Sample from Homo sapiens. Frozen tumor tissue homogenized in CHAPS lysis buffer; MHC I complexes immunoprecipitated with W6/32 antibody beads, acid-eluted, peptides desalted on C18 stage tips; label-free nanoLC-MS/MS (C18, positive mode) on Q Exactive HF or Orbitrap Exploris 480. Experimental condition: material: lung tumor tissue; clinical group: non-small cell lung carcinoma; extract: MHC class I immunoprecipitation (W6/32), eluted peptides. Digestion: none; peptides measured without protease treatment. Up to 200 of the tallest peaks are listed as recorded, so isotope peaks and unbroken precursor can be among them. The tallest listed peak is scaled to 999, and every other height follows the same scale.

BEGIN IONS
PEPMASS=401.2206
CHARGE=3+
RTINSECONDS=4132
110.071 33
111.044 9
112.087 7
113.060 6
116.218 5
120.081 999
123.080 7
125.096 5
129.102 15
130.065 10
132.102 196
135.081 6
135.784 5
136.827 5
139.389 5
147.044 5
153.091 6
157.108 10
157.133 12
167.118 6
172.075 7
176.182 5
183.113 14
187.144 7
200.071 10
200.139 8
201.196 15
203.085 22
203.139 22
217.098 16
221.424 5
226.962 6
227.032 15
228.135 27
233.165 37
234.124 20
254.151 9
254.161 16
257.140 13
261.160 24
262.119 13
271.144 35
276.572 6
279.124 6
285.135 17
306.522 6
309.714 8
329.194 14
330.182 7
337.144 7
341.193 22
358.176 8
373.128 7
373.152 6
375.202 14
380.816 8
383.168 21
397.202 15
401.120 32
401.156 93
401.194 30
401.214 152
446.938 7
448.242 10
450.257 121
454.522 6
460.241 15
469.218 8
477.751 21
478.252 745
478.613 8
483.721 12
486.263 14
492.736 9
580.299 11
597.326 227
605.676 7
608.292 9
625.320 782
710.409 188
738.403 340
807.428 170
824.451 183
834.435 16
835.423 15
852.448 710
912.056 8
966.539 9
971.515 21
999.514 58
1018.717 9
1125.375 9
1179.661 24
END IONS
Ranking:
- RPSHFLNFAL (99%)
Modifications: none | Formula: C57H84N16O13 | Error: -0.3 ppm | Share of listed intensity explained: 82% | Bond coverage: 8 of 9 | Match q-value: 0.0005 | Organism: Homo sapiens | Measured neutral mass: 1200.640 Da | Order taken from the database: R1-P2
Peaks accounted for:
110.07: imm H
112.09: imm R-NH3
120.08: imm F
132.10: y1
200.14: internal LN-CO
203.14: y2
228.14: internal LN
233.17: internal FL-CO
234.12: internal NF-CO
254.16: b2
257.14: internal HF-CO
261.16: internal FL
262.12: internal NF
285.14: internal HF
341.19: b3
375.20: internal FLN
450.26: a4
460.24: b4-H2O
469.22: internal PSHF
478.25: b4
597.33: a5
608.29: b5-NH3
625.32: b5
710.41: a6
738.40: b6
824.45: a7
834.44: b7-H2O
835.42: b7-NH3
852.45: b7
971.52: a8
999.51: b8